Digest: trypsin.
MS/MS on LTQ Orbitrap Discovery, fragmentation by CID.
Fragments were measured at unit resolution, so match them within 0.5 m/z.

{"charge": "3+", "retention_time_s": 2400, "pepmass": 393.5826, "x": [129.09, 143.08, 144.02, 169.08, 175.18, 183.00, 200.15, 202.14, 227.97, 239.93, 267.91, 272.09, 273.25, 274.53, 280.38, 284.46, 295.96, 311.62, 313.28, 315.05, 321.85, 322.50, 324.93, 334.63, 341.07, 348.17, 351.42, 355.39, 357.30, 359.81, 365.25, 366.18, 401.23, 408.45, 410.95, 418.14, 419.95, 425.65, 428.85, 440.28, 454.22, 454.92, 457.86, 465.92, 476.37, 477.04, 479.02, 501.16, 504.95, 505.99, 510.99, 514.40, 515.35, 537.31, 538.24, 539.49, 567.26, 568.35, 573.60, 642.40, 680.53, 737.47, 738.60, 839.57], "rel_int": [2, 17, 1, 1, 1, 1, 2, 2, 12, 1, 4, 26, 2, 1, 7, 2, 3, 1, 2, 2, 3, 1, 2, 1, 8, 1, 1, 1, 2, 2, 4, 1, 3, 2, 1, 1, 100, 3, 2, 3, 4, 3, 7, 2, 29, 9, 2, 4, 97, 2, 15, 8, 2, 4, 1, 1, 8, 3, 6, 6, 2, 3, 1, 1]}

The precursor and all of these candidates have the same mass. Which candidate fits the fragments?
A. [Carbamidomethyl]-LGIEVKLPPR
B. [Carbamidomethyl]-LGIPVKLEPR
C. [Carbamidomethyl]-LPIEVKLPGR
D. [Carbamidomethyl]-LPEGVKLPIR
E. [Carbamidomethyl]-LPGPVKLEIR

B - [Carbamidomethyl]-LGIPVKLEPR.

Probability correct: 85%
Interpreted peaks: y2 272.09; y3 401.23; y4 514.40; y5 642.40; y5^2 321.85; y7^2 419.95; y7^3 280.38; y8^2 476.37; y9^2 504.95; b2 227.97; b3 341.07; b5 537.31; b8^2 454.22; a1 143.08; y4 isotope 515.35; b5 isotope 538.24